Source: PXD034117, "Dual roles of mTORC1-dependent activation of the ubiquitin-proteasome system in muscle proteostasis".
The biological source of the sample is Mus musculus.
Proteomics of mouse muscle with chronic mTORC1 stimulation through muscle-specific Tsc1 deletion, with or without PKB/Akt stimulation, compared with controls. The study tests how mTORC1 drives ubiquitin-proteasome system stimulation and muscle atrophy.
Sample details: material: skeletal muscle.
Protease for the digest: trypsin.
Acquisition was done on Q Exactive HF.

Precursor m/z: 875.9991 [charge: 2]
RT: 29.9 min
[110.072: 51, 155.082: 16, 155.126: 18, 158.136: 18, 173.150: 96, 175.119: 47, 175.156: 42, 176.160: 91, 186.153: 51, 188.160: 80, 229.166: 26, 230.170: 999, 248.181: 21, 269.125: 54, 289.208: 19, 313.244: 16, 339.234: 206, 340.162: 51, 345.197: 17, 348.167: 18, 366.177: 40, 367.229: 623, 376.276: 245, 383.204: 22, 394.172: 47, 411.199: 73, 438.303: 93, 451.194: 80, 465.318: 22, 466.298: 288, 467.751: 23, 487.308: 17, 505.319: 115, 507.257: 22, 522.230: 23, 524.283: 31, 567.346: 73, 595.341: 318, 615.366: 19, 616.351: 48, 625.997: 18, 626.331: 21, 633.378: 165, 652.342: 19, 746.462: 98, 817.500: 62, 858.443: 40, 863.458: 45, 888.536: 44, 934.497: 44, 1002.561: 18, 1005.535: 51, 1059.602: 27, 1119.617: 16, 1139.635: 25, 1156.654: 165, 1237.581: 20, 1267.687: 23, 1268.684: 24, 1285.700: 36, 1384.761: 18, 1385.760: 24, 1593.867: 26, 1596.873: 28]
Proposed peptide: (tmt)-HVEPGNAAIQEK(tmt)
How sure: firm
Not ruled out: none in contention
Calculated mass: 1749.9779 Da
Share of listed intensity explained: 80%
Bonds covered: 10 of 11
Source protein: Hydroxyacylglutathione hydrolase, mitochondrial (Hagh, Q99KB8)
Protein positions: 234-245
Species: Mus musculus
Ions assigned:
m/z 110.072: Imm-H
m/z 155.082: internal PG
m/z 230.170: intact tag
m/z 269.125: internal PGN
m/z 339.234: a1
m/z 340.162: internal PGNA
m/z 367.229: b1
m/z 376.276: y1
m/z 411.199: internal PGNAA
m/z 438.303: a2
m/z 466.298: b2
m/z 467.751: b7++
m/z 487.308: y2-H2O
m/z 505.319: y2
m/z 524.283: internal PGNAAI
m/z 567.346: a3
m/z 595.341: b3
m/z 615.366: y3-H2O
m/z 616.351: y3-NH3
m/z 633.378: y3
m/z 746.462: y4
m/z 817.500: y5
m/z 863.458: b6
m/z 888.536: y6
m/z 934.497: b7
m/z 1005.535: b8
m/z 1059.602: y8
m/z 1139.635: y9-NH3
m/z 1156.654: y9
m/z 1267.687: y10-H2O
m/z 1268.684: y10-H2O 13C
m/z 1285.700: y10
m/z 1384.761: y11
m/z 1385.760: y11 13C